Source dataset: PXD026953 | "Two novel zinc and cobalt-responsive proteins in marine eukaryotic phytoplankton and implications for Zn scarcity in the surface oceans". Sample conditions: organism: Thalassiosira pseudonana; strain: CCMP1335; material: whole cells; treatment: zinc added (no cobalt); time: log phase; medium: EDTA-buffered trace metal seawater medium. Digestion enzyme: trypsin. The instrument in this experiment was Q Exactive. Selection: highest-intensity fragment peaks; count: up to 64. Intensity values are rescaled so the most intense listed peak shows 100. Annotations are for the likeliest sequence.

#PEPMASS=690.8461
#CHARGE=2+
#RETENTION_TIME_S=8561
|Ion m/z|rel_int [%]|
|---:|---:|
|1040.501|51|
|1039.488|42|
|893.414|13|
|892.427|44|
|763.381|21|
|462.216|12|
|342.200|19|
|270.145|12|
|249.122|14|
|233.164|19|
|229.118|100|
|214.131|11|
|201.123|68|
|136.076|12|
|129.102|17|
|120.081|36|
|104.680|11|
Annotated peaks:
- y4, 462.216
- y7, 763.381
- y8, 892.427
- y9, 1039.488
- b2, 229.118
- b3, 342.200
- y1-18, 129.102
- a2, 201.123
- imm(F), 120.081
Call: DLLFESTIGEEK (highly likely)
Molecular formula: C61H97N13O23; Theoretical neutral mass: 1379.6820 Da; Error: -3.2 ppm; Matched intensity: 72%; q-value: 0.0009; Protein: Metallo-beta-lactamase domain-containing protein (THAPSDRAFT_30659, B8CFH4); Residues: 215-226